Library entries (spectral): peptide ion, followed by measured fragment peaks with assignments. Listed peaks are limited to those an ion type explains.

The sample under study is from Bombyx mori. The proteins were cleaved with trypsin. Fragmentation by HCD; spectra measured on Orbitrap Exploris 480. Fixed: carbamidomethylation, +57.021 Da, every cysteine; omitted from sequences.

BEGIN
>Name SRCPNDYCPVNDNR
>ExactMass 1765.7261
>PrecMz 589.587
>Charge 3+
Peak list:
714.3582 [1000] y6;
175.1202 [762] y1;
730.2986 [648] b6;
289.1640 [340] y2;
893.3673 [260] b7;
518.2376 [200] y4;
874.3901 [138] y7;
169.1348 [128] int. PV-CO;
357.6808 [125] y6(2+);
617.3071 [122] y5;
158.0940 [101] y1-NH3;
1025.3984 [90] a8;
365.6546 [83] b6(2+);
404.1789 [80] b3;
1053.3970 [80] b8;
697.3307 [77] y6-NH3;
615.2728 [75] b5;
227.1154 [72] b2-NH3;
197.1302 [60] int. PV;
272.1354 [59] y2-NH3;
311.1751 [51] int. PVN;
519.2333 [45] y8(2+);
244.1424 [37] b2
END
How sure: firm, 99%